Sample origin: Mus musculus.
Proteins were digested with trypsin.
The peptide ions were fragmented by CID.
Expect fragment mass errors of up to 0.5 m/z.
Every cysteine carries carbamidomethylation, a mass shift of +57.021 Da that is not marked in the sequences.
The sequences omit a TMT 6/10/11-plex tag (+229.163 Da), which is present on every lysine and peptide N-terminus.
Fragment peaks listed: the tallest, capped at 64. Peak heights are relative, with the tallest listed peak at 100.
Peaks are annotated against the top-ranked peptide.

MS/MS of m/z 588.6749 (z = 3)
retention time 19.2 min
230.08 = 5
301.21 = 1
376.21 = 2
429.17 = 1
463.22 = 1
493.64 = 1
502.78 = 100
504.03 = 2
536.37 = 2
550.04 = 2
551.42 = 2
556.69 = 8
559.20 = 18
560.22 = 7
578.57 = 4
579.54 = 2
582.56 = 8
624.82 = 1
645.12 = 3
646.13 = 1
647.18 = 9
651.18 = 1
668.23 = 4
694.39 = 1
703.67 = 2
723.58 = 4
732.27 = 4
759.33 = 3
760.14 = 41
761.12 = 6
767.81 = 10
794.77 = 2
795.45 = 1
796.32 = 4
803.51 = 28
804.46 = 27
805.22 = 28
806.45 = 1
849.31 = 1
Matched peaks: 647.18 y4, 502.78 y5^2+, 668.23 y8^2+, 732.27 y9^2+, 645.12 b4, 760.14 b5, 559.20 b6^2+, 582.56 prec-H2O^3+, 646.13 b4 isotope, 761.12 b5 isotope
Rank 1: AQSEDKPSSK (confidence 0.99)
PTMs: only the fixed ones
Elemental formula: C67[13C]12H133N16[15N]3O25
Calculated mass: 1763.0034 Da
Precursor mass error: -0.3 ppm
Organism: Mus musculus
Order taken from the database: S3-E4, P7-K10